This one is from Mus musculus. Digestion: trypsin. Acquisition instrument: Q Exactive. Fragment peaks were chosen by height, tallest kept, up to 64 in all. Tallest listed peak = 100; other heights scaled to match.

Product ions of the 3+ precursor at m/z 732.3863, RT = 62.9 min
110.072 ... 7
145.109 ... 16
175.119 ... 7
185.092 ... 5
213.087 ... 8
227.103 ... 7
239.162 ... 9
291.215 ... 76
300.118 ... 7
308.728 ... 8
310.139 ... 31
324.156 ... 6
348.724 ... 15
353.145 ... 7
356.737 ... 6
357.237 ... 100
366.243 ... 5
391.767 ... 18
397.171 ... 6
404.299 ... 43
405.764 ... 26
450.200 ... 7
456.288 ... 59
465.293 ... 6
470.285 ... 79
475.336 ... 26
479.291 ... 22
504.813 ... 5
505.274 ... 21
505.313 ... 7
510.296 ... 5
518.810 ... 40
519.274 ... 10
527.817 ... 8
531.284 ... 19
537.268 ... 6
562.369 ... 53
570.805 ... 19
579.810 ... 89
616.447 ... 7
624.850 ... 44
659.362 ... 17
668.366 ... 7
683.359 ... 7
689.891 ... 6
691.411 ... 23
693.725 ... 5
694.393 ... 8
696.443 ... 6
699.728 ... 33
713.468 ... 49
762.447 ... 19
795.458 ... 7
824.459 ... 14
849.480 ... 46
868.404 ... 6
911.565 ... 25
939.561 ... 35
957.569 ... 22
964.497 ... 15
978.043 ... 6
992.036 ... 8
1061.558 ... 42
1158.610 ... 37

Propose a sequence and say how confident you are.
(+144.10)-RK(+144.10)AS(+79.97)PEPPDSAESALK(+144.10)
Confidence: 99%
Alternatives: nothing close

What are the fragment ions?
357.237 b4-H3PO4++ | 579.810 y10++ | 470.285 b6-H3PO4++ | 291.215 y1 | 562.369 y4 | 713.468 b4-H3PO4 | 849.480 y7 | 624.850 b9-H3PO4++ | 404.299 y2 | 1061.558 y9 | 518.810 b7-H3PO4++ | 1158.610 y10 | 939.561 b6-H3PO4 | 699.728 p-H3PO4+++ | 310.139 PPD internal | 405.764 b5-H3PO4++ | 475.336 y3 | 691.411 y5 | 531.284 y9++ | 762.447 y6 | 570.805 y10-H2O++ | 145.109 intact tag | 519.274 b6++ | 213.087 PD internal | 668.366 b10-H3PO4++ | 300.118 PDS internal | 227.103 PE internal | 616.447 a3 | 324.156 PEP internal | 397.171 PPDS internal | 185.092 PD-CO internal

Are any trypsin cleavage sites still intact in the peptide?
The count is 2, after R1 and K2.

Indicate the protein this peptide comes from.
Probable E3 ubiquitin-protein ligase IRF2BPL (Irf2bpl, Q8K3X4), residues 523 to 538.